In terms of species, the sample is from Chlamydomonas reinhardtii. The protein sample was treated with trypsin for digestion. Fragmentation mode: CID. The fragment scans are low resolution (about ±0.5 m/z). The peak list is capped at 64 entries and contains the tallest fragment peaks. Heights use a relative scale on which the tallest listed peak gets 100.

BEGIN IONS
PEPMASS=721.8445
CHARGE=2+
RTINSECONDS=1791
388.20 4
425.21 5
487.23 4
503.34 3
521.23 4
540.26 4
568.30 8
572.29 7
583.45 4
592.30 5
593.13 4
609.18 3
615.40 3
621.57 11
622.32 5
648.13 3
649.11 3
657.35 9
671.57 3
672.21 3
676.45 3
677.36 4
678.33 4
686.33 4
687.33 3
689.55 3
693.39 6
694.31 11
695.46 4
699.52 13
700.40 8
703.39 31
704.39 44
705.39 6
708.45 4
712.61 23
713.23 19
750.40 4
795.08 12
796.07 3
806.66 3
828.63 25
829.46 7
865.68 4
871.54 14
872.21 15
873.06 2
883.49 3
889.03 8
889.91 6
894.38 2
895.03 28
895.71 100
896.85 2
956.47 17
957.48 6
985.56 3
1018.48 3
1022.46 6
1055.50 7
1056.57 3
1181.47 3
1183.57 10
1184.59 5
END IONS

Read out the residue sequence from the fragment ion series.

Precursor neutral mass is 1441.674 Da (m/z 721.8445, charge state 2+).

y series, read from the C-terminus, starting from water plus a proton (19.018):
y? 425.21: +406.19 = residues not identified by this step
y? 572.29: +147.08 = F
y? 956.47: +384.18 = residues not identified by this step
y? 1055.50: +99.03 = V
y? 1183.57: +128.07 = K/Q
The last y ion falls 259.11 short of MH+, which corresponds to a gap, perhaps C(+57.02) + V, or K/Q + M

b series | from N-terminus | start H+ (1.007):
b? 388.20: +387.19 = residues not identified by this step
b? 487.23: +99.03 = V
b? 615.40: +128.17 = K/Q
b? 871.54: +256.14 = a gap consistent with K/Q + K/Q
b? 1018.48: +146.94 = F
b? 1181.47: +162.99 = Y
Interval from the last b ion to the full peptide (MH+ less H2O): 243.20 = a gap, perhaps D + K/Q, or E + N, or G + W, or R + S

These singly charged ions give only part of the sequence: <gap 259.11>(K/Q)V(K/Q)<gap 256.14>FY<gap 243.20>.

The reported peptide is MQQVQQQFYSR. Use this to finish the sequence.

259.11: MQ, 259.099 by calculation
256.14: QQ, 256.117 by calculation
243.20: SR, 243.133 by calculation
Its calculated mass is 1441.677 Da, and the precursor gives 1441.674.

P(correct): 99%
Assigned peaks: 388.20 b3 | 425.21 y3 | 487.23 b4 | 572.29 y4 | 592.30 y9++ | 615.40 b5 | 712.61 prec-H2O++ | 871.54 b7 | 956.47 y7 | 957.48 y7 isotope | 1018.48 b8 | 1055.50 y8 | 1056.57 y8 isotope | 1181.47 b9 | 1183.57 y9 | 1184.59 y9 isotope